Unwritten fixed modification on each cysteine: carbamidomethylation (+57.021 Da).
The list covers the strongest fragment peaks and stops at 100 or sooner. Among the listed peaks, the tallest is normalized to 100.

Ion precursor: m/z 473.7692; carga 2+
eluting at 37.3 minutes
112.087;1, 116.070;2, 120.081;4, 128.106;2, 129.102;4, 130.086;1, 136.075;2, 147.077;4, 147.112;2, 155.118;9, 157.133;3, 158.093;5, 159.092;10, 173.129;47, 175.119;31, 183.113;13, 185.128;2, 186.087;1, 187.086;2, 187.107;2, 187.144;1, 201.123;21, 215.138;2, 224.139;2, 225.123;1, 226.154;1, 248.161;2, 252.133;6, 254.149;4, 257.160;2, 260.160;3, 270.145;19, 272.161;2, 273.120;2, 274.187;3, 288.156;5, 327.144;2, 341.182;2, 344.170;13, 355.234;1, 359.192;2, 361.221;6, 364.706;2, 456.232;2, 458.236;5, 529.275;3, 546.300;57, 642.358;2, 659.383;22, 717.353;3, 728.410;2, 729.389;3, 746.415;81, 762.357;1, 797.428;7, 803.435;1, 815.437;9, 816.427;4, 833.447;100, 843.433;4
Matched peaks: {"y1": 175.119, "y2": 274.187, "y3": 361.221, "y5": 546.300, "y6": 659.383, "y7": 746.415, "y8": 833.447, "b2": 201.123, "b3": 288.156, "y1-NH3": 158.093, "y2-NH3": 257.160, "y4-NH3": 458.236, "y5-NH3": 529.275, "y6-NH3": 642.358, "y7-H2O": 728.410, "y7-NH3": 729.389, "y7-H2O^2": 364.706, "y8-H2O": 815.437, "y8-NH3": 816.427, "b2-H2O": 183.113, "b3-H2O": 270.145, "a2": 173.129, "a3": 260.160, "internal LA-CO": 157.133, "internal LA": 185.128, "internal AN": 186.087, "internal SV": 187.107, "internal SLA-H2O": 254.149, "internal SLA": 272.161, "internal ANS": 273.120, "internal SSLA": 359.192, "immonium R-NH3": 112.087}
Possible peptides:
- ISSLANSVR (confidence 99%)
Chemical formula: C39H71N13O14; Calculated mass: 945.5243 Da; Explained intensity: 83%; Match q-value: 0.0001

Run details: The specimen is from Solanum lycopersicum. Digestion protease: trypsin. What were the spectra measured on? Q Exactive.